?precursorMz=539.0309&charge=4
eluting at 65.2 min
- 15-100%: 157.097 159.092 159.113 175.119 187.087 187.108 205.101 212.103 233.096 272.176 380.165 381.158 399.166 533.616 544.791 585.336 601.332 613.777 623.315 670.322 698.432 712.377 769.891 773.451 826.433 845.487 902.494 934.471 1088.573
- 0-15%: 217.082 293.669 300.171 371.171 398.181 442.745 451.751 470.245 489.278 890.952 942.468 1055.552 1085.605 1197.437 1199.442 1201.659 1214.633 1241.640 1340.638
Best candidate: SVVSEIDKNIEYMSNLRR
Estimated probability: 0.99
Molecular formula: C91H153N27O31S
Precursor mass error: -0.1 ppm
Bond coverage: 8 of 17
Protein match: Bromodomain adjacent to zinc finger domain protein 2B (Baz2b, A2AUY4)
Location: 1143-1160
Organism: Mus musculus
Measured neutral mass: 2152.094 Da
Assigned peaks:
* 175.119 = y(1)
* 470.245 = y(7)^2+
* 712.377 = y(11)^2+
* 769.891 = y(12)^2+
* 826.433 = y(13)^2+
* 890.952 = y(14)^2+
* 934.471 = y(15)^2+
* 623.315 = y(15)^3+
* 187.108 = b(2)
* 1214.633 = b(11)
* 159.113 = a(2)

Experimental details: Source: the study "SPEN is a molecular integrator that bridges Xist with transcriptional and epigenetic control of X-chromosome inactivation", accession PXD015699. The specimen is from Mus musculus. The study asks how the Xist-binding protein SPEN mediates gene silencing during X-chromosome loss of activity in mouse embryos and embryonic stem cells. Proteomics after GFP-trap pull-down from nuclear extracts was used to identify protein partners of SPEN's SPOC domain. Experimental condition: material: nuclear extract; extract: GFP-trap immunoprecipitate. Peptides were produced with trypsin as the protease. Tandem mass spectra were obtained on Q Exactive HF-X by means of HCD fragmentation.